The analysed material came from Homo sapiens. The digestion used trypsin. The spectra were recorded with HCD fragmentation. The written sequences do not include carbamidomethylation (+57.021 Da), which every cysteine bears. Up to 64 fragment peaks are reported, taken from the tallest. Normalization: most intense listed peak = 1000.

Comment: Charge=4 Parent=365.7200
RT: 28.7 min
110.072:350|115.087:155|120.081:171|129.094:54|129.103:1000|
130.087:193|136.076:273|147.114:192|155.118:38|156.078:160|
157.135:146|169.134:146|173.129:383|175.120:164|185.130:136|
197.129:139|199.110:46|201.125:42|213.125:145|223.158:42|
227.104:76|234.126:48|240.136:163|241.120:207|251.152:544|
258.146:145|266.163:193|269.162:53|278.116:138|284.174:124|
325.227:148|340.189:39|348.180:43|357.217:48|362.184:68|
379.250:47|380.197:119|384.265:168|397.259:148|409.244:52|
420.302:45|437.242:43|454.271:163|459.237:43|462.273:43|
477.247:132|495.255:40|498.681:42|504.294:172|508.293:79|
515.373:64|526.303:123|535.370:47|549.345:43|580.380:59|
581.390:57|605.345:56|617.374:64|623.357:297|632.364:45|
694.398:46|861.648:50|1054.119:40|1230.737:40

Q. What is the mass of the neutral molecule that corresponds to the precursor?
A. Neutral mass: 1458.851 Da; formula: (m/z − 1.00728) × 4.

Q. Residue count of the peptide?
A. Length: 13 residues.

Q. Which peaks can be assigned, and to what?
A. 147.114 = y1 +K, 284.174 = y2 +H, 397.259 = y3 +L, 526.303 = y4 +E, 623.357 = y5 +P, 694.398 = y6 +A, 258.146 = b2 +KE, 454.271 = b4 +PV, 129.103 = y1-H2O, 130.087 = y1-NH3, 266.163 = y2-H2O, 379.250 = y3-H2O, 508.293 = y4-H2O, 605.345 = y5-H2O, 240.136 = b2-H2O, 241.120 = b2-NH3, 437.242 = b4-NH3, 325.227 = internal PVK, 340.189 = internal PEL, 362.184 = internal ELH-H2O, 380.197 = internal ELH, 384.265 = internal KIAA, 477.247 = internal PELH, 110.072 = imm(H)

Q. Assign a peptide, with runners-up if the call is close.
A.
1) KEPVKIAAPELHK: 90%

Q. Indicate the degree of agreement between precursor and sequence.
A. Calculated m/z: 365.7212; error: -3.4 ppm.

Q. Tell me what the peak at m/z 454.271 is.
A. For m/z 454.271, the assignment is b4: the first 4 residues (KEPV), charge 1+.

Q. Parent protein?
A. Proline-rich protein PRCC (PRCC, Q92733), residues 142 to 154.

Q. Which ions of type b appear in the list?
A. b2 and b4.